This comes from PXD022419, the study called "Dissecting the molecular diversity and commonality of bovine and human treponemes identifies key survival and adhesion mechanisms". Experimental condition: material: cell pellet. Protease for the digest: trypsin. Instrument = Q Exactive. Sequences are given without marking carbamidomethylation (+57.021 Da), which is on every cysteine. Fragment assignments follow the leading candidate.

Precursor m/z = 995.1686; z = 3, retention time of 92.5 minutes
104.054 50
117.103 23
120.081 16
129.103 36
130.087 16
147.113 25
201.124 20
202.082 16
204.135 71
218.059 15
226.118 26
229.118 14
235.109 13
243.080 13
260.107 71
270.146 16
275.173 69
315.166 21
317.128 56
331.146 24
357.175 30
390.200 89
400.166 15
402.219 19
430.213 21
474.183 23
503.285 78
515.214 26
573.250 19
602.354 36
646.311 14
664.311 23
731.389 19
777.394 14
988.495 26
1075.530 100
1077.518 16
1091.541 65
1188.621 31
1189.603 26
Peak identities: y1+ 147.11, y2+ 204.14, y3+ 275.17, y4+ 390.20, y5+ 503.29, y6+ 602.35, y7+ 731.39, y9+ 988.50, y10+ 1075.53, y11+ 1188.62, b2+ 260.11, b3+ 317.13, b4+ 430.21, b6+ 664.31, b7+ 777.39, y1-H2O+ 129.10, y1-NH3+ 130.09, b6-H2O+ 646.31, a4+ 402.22, internal-IS 201.12, internal-SN 202.08, internal-CG 218.06, internal-EV 229.12, internal-SF 235.11, internal-ISN 315.17, internal-CGI 331.15, internal-QEV 357.18, internal-SEQE 474.18, Imm-M 104.05, Imm-F 120.08
Top hit: VCGISFISNLAAGMSSSLLSEQEVLDAGK
Match confidence: 0.99
Chemical formula: C127H211N33O45S2
Theoretical neutral mass: 2982.4678 Da
Matched intensity: 81%
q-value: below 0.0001
Measured neutral mass: 2982.484 Da
Order taken from the database: V1-C2, S5-F6, S8-L18, E21-Q22